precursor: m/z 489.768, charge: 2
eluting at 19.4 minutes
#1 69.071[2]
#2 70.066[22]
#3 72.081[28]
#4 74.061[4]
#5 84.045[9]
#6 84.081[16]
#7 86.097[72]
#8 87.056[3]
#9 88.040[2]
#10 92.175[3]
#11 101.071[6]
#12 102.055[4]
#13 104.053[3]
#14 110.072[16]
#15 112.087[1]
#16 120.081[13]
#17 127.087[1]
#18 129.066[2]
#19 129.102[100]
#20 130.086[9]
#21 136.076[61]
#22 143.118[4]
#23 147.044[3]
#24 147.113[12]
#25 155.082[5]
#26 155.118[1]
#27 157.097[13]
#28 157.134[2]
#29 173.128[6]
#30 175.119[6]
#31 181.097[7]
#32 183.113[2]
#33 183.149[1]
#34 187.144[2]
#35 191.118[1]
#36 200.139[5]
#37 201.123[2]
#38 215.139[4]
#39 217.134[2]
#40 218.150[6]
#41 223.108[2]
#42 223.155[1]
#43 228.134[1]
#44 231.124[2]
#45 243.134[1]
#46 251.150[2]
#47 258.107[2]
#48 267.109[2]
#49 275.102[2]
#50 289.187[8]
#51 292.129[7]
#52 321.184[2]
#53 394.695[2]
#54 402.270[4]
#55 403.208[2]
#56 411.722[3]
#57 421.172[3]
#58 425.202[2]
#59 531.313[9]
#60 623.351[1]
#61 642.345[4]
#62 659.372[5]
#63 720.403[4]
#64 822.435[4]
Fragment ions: [(72.08, "imm. V"), (84.05, "imm. E-H2O"), (84.08, "imm. K-NH3"), (86.10, "imm. L/I"), (101.07, "imm. Q"), (102.06, "imm. E"), (129.10, "a2"), (130.09, "y1-NH3"), (136.08, "imm. Y"), (147.11, "y1"), (157.10, "b2"), (200.14, "y2-H2O"), (201.12, "y2-NH3"), (215.14, "int. EI-CO"), (218.15, "y2"), (243.13, "int. EI"), (258.11, "int. QE"), (289.19, "y3"), (292.13, "int. YQ"), (321.18, "y6-H2O++"), (402.27, "y4"), (403.21, "y7-NH3++"), (411.72, "y7++"), (421.17, "int. YQE"), (531.31, "y5"), (642.35, "y6-NH3"), (659.37, "y6"), (822.44, "y7")]
Candidates, best first:
1. GVYQEIAAK (99%)
Modified residues: none | Molecular formula: C44H71N11O14 | Theoretical neutral mass: 977.5182 Da | Matched intensity: 75% | Cleavages seen: 7 of 8 | Protein: Arginine/ornithine periplasmic binding protein-dependent transporter (aotJ, B6EH61) | Residues: 241-249 | Precursor neutral mass: 977.521 Da | Residues the ladder does not order: G1-V2

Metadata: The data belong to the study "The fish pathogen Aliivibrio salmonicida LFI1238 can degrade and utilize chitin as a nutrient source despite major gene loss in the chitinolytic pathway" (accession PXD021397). The material is from Aliivibrio salmonicida LFI1238. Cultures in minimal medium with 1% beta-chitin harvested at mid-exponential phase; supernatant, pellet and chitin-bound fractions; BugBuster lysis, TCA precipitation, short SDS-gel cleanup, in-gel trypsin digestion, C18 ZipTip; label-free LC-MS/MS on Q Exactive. Recorded for this sample: strain: LFI1238; medium: minimal medium with 1% beta-chitin as sole carbon source; time: mid-exponential phase. The digestion used trypsin. The spectra come from Q Exactive, and fragmentation was by HCD.